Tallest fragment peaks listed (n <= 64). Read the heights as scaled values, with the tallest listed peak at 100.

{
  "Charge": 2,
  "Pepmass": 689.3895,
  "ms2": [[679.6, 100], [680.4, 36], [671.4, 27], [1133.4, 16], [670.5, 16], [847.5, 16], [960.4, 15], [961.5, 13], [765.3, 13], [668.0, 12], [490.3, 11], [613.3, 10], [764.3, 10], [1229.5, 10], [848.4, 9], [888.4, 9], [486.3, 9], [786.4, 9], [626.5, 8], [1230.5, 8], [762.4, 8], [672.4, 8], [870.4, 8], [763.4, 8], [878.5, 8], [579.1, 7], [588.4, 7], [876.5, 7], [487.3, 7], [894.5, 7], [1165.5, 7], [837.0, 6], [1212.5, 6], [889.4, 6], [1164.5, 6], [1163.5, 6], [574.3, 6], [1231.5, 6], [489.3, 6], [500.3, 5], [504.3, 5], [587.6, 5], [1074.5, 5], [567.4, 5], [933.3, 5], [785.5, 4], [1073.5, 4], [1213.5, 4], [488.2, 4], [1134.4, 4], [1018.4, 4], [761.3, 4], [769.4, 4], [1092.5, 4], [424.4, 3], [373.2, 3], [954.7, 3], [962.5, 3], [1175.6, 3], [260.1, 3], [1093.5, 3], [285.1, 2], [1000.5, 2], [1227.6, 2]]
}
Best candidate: VIASELGSMPELK[Label:2H(4)]
ID confidence: fairly confident, 90%
Modifications: a SILAC label on K13
Molecular formula: C60H100[2H]4N14O20S
Calculated mass: 1376.7523 Da
Cleavages seen: 6 of 12
Protein's organism: Homo sapiens
Stretches of unproven order: V1-S4, S8-M9, P10-L12
Fragment annotation: y4 (490.3); b5 (500.3); y9 2+ (504.3); b6 (613.3); b7 (670.5); y7 (765.3); b9-H2O (870.4); y8 (878.5); b9 (888.4); b9 isotope (889.4); b12 (1227.6)

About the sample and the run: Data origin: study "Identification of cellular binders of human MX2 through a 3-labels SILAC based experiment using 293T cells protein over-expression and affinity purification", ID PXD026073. Taxon: Homo sapiens. The sample: strain: 293T; material: cell lysate; extract: streptavidin affinity purification. The digesting enzyme was trypsin. Source instrument: LTQ Orbitrap Velos. The fragment scans are low resolution (about ±0.5 m/z).